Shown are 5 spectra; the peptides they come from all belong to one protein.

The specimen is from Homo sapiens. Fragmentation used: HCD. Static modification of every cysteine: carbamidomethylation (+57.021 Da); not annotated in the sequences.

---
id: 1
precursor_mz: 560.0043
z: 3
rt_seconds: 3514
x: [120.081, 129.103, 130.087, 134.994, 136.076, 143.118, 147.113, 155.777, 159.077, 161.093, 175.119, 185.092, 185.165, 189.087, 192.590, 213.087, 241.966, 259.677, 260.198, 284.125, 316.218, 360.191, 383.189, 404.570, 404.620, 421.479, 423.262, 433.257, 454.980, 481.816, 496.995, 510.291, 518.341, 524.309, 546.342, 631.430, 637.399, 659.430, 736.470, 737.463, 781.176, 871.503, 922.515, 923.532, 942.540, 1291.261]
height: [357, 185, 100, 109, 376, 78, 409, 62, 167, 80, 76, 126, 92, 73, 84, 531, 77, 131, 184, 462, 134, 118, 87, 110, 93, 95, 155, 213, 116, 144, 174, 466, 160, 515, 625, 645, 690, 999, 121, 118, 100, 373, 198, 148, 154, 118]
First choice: [+42.0106]-VKYLIPDAVITYIK
Match confidence: 90%
Fragment ions:
* 147.113 = y(1)
* 260.198 = y(2)
* 423.262 = y(3)
* 524.309 = y(4)
* 637.399 = y(5)
* 736.470 = y(6)
* 922.515 = y(8)
* 510.291 = y(9)²⁺
* 871.503 = b(7)
* 942.540 = b(8)
* 129.103 = y(1)-H2O
* 130.087 = y(1)-NH3
* 284.125 = PDA internal
* 136.076 = Imm-Y

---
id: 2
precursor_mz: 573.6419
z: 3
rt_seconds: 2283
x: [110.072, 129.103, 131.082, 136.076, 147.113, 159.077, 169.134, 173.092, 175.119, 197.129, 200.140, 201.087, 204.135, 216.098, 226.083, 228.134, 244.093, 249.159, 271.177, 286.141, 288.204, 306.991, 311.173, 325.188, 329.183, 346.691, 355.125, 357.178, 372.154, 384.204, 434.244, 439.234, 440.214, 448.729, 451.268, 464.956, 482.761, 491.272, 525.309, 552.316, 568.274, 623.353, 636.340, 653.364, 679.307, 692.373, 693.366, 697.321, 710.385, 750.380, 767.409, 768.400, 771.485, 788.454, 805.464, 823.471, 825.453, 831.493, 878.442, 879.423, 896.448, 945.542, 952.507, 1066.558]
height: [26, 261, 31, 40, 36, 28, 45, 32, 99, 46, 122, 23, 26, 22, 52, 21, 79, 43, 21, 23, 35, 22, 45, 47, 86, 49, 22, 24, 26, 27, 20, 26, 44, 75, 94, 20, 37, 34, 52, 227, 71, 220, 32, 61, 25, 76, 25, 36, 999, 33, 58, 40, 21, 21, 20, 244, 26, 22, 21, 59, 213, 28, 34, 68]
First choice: AKEPVQNEISATYIR
Match confidence: 98%
Fragment ions:
* 175.119 = y(1)
* 288.204 = y(2)
* 451.268 = y(3)
* 552.316 = y(4)
* 623.353 = y(5)
* 710.385 = y(6)
* 823.471 = y(7)
* 952.507 = y(8)
* 1066.558 = y(9)
* 200.140 = b(2)
* 329.183 = b(3)
* 525.309 = b(5)
* 653.364 = b(6)
* 767.409 = b(7)
* 384.204 = b(7)²⁺
* 896.448 = b(8)
* 448.729 = b(8)²⁺
* 271.177 = y(2)-NH3
* 434.244 = y(3)-NH3
* 692.373 = y(6)-H2O
* 693.366 = y(6)-NH3
* 346.691 = y(6)-H2O²⁺
* 805.464 = y(7)-H2O
* 311.173 = b(3)-H2O
* 636.340 = b(6)-NH3
* 750.380 = b(7)-NH3
* 878.442 = b(8)-H2O
* 879.423 = b(8)-NH3
* 440.214 = b(8)-NH3²⁺
* 131.082 = SA-CO internal
* 159.077 = SA internal
* 169.134 = PV-CO internal
* 173.092 = AT internal
* 197.129 = PV internal
* 216.098 = NE-CO internal
* 226.083 = NE-H2O internal
* 228.134 = VQ internal
* 244.093 = NE internal
* 325.188 = PVQ internal
* 357.178 = NEI internal
* 372.154 = QNE internal
* 439.234 = PVQN internal
* 568.274 = PVQNE internal
* 136.076 = Imm-Y

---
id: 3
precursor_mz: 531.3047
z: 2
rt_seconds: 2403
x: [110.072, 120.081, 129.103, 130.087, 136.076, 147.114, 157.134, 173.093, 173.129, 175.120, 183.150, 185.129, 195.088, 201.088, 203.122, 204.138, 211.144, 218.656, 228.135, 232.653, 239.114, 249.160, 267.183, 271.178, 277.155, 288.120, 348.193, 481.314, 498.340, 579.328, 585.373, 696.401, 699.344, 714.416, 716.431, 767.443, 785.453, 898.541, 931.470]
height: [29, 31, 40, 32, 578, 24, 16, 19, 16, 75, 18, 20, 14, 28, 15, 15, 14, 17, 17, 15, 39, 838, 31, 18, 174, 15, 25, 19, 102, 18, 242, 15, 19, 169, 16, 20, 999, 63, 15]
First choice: YIAESPILR
Match confidence: 99%
Fragment ions:
* 175.120 = y(1)
* 498.340 = y(4)
* 585.373 = y(5)
* 714.416 = y(6)
* 785.453 = y(7)
* 898.541 = y(8)
* 277.155 = b(2)
* 348.193 = b(3)
* 271.178 = y(2)-NH3
* 481.314 = y(4)-NH3
* 696.401 = y(6)-H2O
* 767.443 = y(7)-H2O
* 249.160 = a(2)
* 157.134 = IA-CO internal
* 173.093 = AE-CO internal
* 183.150 = PI-CO internal
* 185.129 = IA internal
* 201.088 = AE internal
* 211.144 = PI internal
* 288.120 = AES internal
* 136.076 = Imm-Y

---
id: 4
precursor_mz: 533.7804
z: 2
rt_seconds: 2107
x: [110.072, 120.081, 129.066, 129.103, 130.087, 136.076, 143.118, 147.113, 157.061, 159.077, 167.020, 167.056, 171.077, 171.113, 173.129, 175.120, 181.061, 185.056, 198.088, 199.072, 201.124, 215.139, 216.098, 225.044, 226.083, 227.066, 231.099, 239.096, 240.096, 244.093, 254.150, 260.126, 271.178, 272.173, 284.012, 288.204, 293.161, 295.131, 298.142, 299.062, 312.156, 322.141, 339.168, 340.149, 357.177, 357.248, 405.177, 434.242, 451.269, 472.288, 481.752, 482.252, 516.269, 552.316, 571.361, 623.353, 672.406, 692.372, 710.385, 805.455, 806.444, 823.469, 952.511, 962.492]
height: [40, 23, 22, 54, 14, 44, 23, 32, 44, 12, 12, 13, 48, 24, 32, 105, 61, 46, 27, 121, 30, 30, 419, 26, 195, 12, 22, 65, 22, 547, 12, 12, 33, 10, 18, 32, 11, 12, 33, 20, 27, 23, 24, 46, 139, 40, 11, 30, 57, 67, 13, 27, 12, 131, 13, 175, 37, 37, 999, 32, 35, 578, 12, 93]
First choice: NEISATYIR
Match confidence: 99%
Fragment ions:
* 175.120 = y(1)
* 288.204 = y(2)
* 451.269 = y(3)
* 552.316 = y(4)
* 623.353 = y(5)
* 710.385 = y(6)
* 823.469 = y(7)
* 952.511 = y(8)
* 244.093 = b(2)
* 357.177 = b(3)
* 271.178 = y(2)-NH3
* 434.242 = y(3)-NH3
* 692.372 = y(6)-H2O
* 805.455 = y(7)-H2O
* 806.444 = y(7)-NH3
* 226.083 = b(2)-H2O
* 227.066 = b(2)-NH3
* 339.168 = b(3)-H2O
* 340.149 = b(3)-NH3
* 216.098 = a(2)
* 159.077 = SA internal
* 173.129 = IS-CO internal
* 201.124 = IS internal
* 260.126 = SAT internal
* 136.076 = Imm-Y

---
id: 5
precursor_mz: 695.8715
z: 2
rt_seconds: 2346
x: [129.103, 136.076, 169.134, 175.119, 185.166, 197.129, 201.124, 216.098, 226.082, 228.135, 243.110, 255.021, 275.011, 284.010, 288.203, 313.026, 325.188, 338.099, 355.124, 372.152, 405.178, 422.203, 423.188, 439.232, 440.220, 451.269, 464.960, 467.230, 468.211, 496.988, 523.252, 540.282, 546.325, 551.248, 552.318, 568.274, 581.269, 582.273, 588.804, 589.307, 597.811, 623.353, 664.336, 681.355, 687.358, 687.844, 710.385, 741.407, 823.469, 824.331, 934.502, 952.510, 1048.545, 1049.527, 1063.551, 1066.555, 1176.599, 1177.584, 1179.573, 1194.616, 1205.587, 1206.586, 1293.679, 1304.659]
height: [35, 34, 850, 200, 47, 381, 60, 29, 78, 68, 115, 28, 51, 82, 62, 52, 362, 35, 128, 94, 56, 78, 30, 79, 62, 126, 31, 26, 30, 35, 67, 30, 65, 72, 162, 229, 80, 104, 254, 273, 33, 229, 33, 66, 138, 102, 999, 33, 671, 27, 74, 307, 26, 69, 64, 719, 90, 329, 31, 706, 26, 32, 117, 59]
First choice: PVQNEISATYIR
Match confidence: 99%
Fragment ions:
* 175.119 = y(1)
* 288.203 = y(2)
* 451.269 = y(3)
* 552.318 = y(4)
* 623.353 = y(5)
* 710.385 = y(6)
* 823.469 = y(7)
* 952.510 = y(8)
* 1066.555 = y(9)
* 1194.616 = y(10)
* 597.811 = y(10)²⁺
* 1293.679 = y(11)
* 197.129 = b(2)
* 325.188 = b(3)
* 439.232 = b(4)
* 568.274 = b(5)
* 681.355 = b(6)
* 934.502 = y(8)-H2O
* 1048.545 = y(9)-H2O
* 1049.527 = y(9)-NH3
* 1176.599 = y(10)-H2O
* 1177.584 = y(10)-NH3
* 588.804 = y(10)-H2O²⁺
* 422.203 = b(4)-NH3
* 551.248 = b(5)-NH3
* 664.336 = b(6)-NH3
* 169.134 = a(2)
* 540.282 = a(5)
* 687.358 = precursor-NH3²⁺
* 201.124 = IS internal
* 228.135 = VQ internal
* 243.110 = QN internal
* 372.152 = QNE internal
* 423.188 = SATY internal
* 136.076 = Imm-Y
* 589.307 = y(10)-H2O²⁺ isotope

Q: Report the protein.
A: Nicotinamide/nicotinic acid mononucleotide adenylyltransferase 3 (NMNAT3, Q96T66).

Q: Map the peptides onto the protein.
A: YIAESPILR (175-183), AKEPVQNEISATYIR (192-206), PVQNEISATYIR (195-206), NEISATYIR (198-206), VKYLIPDAVITYIK (215-228).

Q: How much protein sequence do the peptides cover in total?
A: Together they cover 38 out of 252 residues (15%).